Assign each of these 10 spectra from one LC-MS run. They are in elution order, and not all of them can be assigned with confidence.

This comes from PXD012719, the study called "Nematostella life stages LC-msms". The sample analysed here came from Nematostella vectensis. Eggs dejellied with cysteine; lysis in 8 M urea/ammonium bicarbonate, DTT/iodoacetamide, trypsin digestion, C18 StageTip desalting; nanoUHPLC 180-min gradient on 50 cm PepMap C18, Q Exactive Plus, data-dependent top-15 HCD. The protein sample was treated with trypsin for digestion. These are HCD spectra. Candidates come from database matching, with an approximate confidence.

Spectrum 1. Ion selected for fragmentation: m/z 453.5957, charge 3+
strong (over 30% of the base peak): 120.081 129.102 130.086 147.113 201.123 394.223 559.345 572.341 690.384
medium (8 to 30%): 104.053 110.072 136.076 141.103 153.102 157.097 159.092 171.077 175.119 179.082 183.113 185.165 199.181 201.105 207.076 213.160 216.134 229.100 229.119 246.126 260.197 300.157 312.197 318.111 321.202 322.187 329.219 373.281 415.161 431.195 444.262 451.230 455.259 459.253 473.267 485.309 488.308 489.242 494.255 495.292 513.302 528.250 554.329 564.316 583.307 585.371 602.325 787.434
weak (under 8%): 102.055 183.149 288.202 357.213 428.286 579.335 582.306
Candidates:
1. SKIVGSPMADLLK [very high]
Protein's organism: Nematostella vectensis
Assigned peaks: 104.053 = immonium M | 129.102 = y1-H2O | 130.086 = y1-NH3 | 147.113 = y1 | 157.097 = internal VG | 185.165 = internal IV-CO | 201.105 = internal PM-CO | 201.123 = internal DL-CO | 213.160 = internal IV | 216.134 = b2 | 229.100 = internal PM | 229.119 = internal DL | 260.197 = y2 | 300.157 = internal ADL | 318.111 = internal MAD | 329.219 = b3 | 357.213 = internal IVGS | 373.281 = y3 | 394.223 = y7++ | 415.161 = internal PMAD | 428.286 = b4 | 431.195 = internal MADL | 485.309 = b5 | 488.308 = y4 | 528.250 = internal PMADL | 554.329 = b6-H2O | 559.345 = y5 | 572.341 = b6 | 690.384 = y6 | 787.434 = y7

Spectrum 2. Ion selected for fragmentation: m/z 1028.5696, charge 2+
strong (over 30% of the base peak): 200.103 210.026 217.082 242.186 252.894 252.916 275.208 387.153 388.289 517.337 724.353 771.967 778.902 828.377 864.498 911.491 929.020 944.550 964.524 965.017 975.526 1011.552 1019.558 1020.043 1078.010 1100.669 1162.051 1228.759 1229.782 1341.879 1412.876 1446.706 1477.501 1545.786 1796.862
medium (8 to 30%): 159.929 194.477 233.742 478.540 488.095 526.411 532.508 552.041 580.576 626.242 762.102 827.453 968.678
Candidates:
1. AQEGEEALKTQLLQELKK [high]
Protein's organism: Nematostella vectensis
Assigned peaks: 200.103 = b2 | 275.208 = y2 | 387.153 = internal GEEA | 388.289 = y3 | 517.337 = y4 | 626.242 = b6-H2O | 828.377 = b8 | 864.498 = y15++ | 929.020 = y16++ | 1019.558 = precursor-H2O++ | 1020.043 = precursor-NH3++ | 1100.669 = y9 | 1228.759 = y10 | 1412.876 = y12

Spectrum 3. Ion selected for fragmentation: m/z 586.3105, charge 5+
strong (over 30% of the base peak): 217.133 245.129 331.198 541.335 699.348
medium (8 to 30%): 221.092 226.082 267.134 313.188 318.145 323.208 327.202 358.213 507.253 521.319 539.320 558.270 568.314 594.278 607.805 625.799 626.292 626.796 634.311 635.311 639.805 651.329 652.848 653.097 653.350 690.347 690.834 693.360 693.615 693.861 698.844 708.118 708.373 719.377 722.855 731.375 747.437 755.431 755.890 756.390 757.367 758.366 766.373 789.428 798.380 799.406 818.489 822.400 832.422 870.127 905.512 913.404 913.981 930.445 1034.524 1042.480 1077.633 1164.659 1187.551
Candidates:
1. VGYGGQPIHGSPFHVMVSPPKVDPIPSK [high]
Protein's organism: Nematostella vectensis
Assigned peaks: 313.188 = y3-H2O | 323.208 = internal PPK | 331.198 = y3 | 539.320 = y10++ | 541.335 = y5 | 719.377 = y20+++ | 755.431 = y7 | 789.428 = y22+++ | 870.127 = y25+++ | 1077.633 = y10 | 1164.659 = y11

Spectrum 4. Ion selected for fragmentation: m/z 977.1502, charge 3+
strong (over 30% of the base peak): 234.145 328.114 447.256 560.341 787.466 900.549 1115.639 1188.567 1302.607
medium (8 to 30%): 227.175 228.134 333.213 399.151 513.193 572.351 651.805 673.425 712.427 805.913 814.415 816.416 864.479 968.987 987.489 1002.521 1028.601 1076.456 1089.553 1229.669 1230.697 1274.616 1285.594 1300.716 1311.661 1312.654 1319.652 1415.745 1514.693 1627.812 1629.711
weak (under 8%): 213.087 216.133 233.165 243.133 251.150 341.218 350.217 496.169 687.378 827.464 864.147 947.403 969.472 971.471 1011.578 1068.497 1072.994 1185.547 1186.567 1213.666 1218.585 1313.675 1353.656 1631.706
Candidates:
1. LLESLRDC[Carbamidomethyl]SNNPDDANSQLNLINVSK [very high]
Protein's organism: Nematostella vectensis
Assigned peaks: 213.087 = internal PD | 216.133 = y2-H2O | 227.175 = b2 | 228.134 = internal LN | 234.145 = y2 | 243.133 = internal LE | 328.114 = internal PDD | 333.213 = y3 | 341.218 = internal LNL | 399.151 = internal PDDA | 447.256 = y4 | 513.193 = internal PDDAN | 560.341 = y5 | 651.805 = b11++ | 673.425 = y6 | 712.427 = b6 | 787.466 = y7 | 805.913 = y15-NH3++ | 814.415 = y15++ | 827.464 = b7 | 900.549 = y8 | 969.472 = b8-H2O | 971.471 = precursor-NH3+++ | 987.489 = b8 | 1011.578 = y9-NH3 | 1028.601 = y9 | 1115.639 = y10 | 1185.547 = b21++ | 1188.567 = b10 | 1229.669 = y11 | 1274.616 = a11 | 1285.594 = b11-NH3 | 1300.716 = y12 | 1302.607 = b11 | 1415.745 = y13 | 1514.693 = b13 | 1627.812 = y15 | 1629.711 = b14

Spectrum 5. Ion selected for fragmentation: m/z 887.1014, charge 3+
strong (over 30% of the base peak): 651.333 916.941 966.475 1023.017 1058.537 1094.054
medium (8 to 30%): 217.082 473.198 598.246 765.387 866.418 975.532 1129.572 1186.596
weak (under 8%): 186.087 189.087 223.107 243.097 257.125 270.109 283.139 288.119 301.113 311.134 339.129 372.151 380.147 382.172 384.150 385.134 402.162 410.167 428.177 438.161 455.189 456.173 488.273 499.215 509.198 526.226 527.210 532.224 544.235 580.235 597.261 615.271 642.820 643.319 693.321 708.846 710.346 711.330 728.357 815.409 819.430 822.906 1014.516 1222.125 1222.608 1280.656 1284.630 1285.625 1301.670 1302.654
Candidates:
1. TDANAAALVTSDIDPNDRPFLTGER [very high]
Protein's organism: Nematostella vectensis
Assigned peaks: 186.087 = internal AN | 189.087 = a2 | 217.082 = b2 | 223.107 = y4-NH3++ | 257.125 = internal ANA | 270.109 = b3-H2O | 288.119 = b3 | 301.113 = internal DAN | 372.151 = internal DANA | 384.150 = b4-H2O | 385.134 = b4-NH3 | 402.162 = b4 | 455.189 = b5-H2O | 456.173 = b5-NH3 | 473.198 = b5 | 488.273 = y8++ | 526.226 = b6-H2O | 527.210 = b6-NH3 | 544.235 = b6 | 597.261 = b7-H2O | 598.246 = b7-NH3 | 615.271 = b7 | 642.820 = y11-NH3++ | 651.333 = y11++ | 708.846 = y12++ | 710.346 = b8-H2O | 711.330 = b8-NH3 | 728.357 = b8 | 765.387 = y13++ | 819.430 = y7 | 822.906 = y14++ | 866.418 = y15++ | 916.941 = y16++ | 966.475 = y17++ | 975.532 = y8 | 1023.017 = y18++ | 1058.537 = y19++ | 1094.054 = y20++ | 1129.572 = y21++ | 1186.596 = y22++ | 1284.630 = y11-NH3 | 1301.670 = y11

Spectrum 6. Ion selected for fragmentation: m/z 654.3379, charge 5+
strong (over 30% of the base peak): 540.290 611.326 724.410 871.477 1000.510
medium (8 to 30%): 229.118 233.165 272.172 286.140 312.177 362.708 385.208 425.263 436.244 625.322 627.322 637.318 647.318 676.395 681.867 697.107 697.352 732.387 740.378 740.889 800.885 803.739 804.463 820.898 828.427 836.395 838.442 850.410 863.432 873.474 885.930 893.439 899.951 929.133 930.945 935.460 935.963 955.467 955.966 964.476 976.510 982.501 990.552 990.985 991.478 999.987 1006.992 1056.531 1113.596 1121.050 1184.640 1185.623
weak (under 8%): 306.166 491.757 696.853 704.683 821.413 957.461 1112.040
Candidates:
1. GVEVVSDVHPDHAHILSYQALEFLADLHR [high]
Protein's organism: Nematostella vectensis
Assigned peaks: 229.118 = internal VE | 286.140 = b3 | 306.166 = y5++ | 312.177 = y2 | 362.708 = y6++ | 385.208 = b4 | 425.263 = y3 | 436.244 = y7++ | 491.757 = y8-H2O++ | 540.290 = y4 | 611.326 = y5 | 724.410 = y6 | 828.427 = y21+++ | 838.442 = y14++ | 871.477 = y7 | 982.501 = y8-H2O | 1113.596 = y9 | 1184.640 = y10

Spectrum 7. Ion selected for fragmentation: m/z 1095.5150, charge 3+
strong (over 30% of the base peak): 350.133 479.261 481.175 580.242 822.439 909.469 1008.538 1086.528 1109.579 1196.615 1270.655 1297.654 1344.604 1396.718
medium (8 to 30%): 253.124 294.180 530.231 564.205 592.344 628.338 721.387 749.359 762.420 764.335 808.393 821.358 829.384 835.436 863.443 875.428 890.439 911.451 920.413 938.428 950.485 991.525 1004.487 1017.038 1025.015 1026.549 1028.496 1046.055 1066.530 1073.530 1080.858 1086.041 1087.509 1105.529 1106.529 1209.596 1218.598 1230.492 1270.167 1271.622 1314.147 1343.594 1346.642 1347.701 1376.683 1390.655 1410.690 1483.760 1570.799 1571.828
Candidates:
1. ADYMVTTGVTQTEETSSSVTSTVSTEIGGAFK [very high]
Protein's organism: Nematostella vectensis
Assigned peaks: 294.180 = y2 | 350.133 = b3 | 479.261 = y5 | 481.175 = b4 | 580.242 = b5 | 592.344 = y6 | 721.387 = y7 | 764.335 = b7-H2O | 821.358 = b8-H2O | 822.439 = y8 | 909.469 = y9 | 920.413 = b9-H2O | 938.428 = b9 | 991.525 = y10-NH3 | 1008.538 = y10 | 1109.579 = y11 | 1196.615 = y12 | 1297.654 = y13 | 1396.718 = y14 | 1483.760 = y15 | 1570.799 = y16

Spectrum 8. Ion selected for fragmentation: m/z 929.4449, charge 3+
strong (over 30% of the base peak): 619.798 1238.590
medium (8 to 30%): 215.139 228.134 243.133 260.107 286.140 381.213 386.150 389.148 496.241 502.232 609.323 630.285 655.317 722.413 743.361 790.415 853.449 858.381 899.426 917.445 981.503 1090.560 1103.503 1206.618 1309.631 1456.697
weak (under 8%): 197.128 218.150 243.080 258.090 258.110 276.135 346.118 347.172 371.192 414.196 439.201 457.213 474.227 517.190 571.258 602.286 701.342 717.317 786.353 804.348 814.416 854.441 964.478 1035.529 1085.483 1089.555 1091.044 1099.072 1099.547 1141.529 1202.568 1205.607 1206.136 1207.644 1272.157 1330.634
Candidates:
1. MQELQSSIGEVQFAPC[Carbamidomethyl]QMLLDYAK [very high]
Protein's organism: Nematostella vectensis
Assigned peaks: 215.139 = internal EL-CO | 218.150 = y2 | 228.134 = internal VQ | 243.080 = b2-NH3 | 243.133 = internal EL | 258.090 = internal PC[Carbamidomethyl] | 258.110 = internal QE | 260.107 = b2 | 276.135 = internal QF | 286.140 = internal GEV | 347.172 = internal QFA | 371.192 = internal QEL | 381.213 = y3 | 386.150 = internal PC[Carbamidomethyl]Q | 389.148 = b3 | 414.196 = internal GEVQ | 496.241 = y4 | 502.232 = b4 | 517.190 = internal PC[Carbamidomethyl]QM | 609.323 = y5 | 619.798 = y10++ | 630.285 = b5 | 655.317 = y11++ | 717.317 = b6 | 722.413 = y6 | 743.361 = internal PC[Carbamidomethyl]QMLL | 786.353 = b7-H2O | 804.348 = b7 | 853.449 = y7 | 899.426 = b8-H2O | 917.445 = b8 | 964.478 = y8-NH3 | 981.503 = y8 | 1085.483 = b10-H2O | 1103.503 = b10 | 1141.529 = y9 | 1202.568 = b11 | 1238.590 = y10 | 1309.631 = y11 | 1330.634 = b12 | 1456.697 = y12

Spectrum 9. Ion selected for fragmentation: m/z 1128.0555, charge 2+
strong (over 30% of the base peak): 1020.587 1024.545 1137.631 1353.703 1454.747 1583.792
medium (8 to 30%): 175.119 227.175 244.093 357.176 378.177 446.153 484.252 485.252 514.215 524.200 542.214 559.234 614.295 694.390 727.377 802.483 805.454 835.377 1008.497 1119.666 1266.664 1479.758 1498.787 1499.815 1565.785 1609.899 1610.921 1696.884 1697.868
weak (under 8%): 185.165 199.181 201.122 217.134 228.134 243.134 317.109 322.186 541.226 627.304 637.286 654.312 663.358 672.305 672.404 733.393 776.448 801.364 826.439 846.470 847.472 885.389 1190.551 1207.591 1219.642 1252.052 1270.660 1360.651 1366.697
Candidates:
1. SDNELLETSELPTVIEYFR [very high]
Protein's organism: Nematostella vectensis
Assigned peaks: 175.119 = y1 | 199.181 = internal LL-CO | 201.122 = internal TV | 227.175 = internal LL | 243.134 = internal EL | 244.093 = internal NE | 317.109 = b3 | 322.186 = y2 | 357.176 = internal NEL | 446.153 = b4 | 485.252 = y3 | 541.226 = b5-H2O | 542.214 = b5-NH3 | 559.234 = b5 | 614.295 = y4 | 654.312 = b6-H2O | 727.377 = y5 | 801.364 = b7 | 826.439 = y6 | 885.389 = b8-NH3 | 1024.545 = y8 | 1137.631 = y9 | 1266.664 = y10 | 1353.703 = y11 | 1454.747 = y12 | 1565.785 = y13-H2O | 1583.792 = y13 | 1696.884 = y14

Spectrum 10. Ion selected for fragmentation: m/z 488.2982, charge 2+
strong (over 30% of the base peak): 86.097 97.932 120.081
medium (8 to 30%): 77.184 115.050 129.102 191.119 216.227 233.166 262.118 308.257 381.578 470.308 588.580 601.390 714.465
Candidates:
1. NFRALKAR [low]
Assigned peaks: 86.097 = immonium L/I | 120.081 = immonium F | 262.118 = b2 | 470.308 = y4-NH3 | 714.465 = y6